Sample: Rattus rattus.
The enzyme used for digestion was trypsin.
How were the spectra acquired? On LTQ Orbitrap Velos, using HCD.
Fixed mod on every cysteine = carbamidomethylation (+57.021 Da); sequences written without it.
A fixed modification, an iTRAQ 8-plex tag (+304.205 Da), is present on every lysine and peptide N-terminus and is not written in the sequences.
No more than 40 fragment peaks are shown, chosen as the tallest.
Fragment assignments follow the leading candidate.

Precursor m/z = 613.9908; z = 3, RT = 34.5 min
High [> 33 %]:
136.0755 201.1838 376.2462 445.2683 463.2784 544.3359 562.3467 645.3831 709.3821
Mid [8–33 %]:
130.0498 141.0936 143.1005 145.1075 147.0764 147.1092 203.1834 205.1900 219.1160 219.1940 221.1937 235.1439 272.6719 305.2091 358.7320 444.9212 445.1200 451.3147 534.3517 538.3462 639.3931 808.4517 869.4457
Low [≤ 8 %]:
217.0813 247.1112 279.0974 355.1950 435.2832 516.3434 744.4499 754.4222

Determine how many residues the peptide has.
11 residues.

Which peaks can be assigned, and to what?
Y immonium (136.08); internal-DT (217.08); internal-VM[Oxidation]-CO (219.12); internal-VM[Oxidation] (247.11); internal-YD (279.10); cleaved tag (305.21); b1 (376.25); a2 (435.28); b2-H2O (445.27); y1 (451.31); b2 (463.28); a3 (534.35); y2 (538.35); b3-H2O (544.34); b3 (562.35); y3 (639.39); b4-CH4SO (645.38); b4 (709.38); b5-CH4SO (744.45); y4 (754.42); b5 (808.45); y5 (869.45)

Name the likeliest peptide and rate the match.
ASVM[Oxidation]VYDDTSK (confidence 99%)

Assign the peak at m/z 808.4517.
At m/z 808.4517: b5, corresponding to the first 5 residues (ASVMV), charge 1+.

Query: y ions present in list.
y1, y2, y3, y4 and y5.

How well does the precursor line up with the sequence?
The m/z calculates to 613.9921, so the error is -2.2 ppm.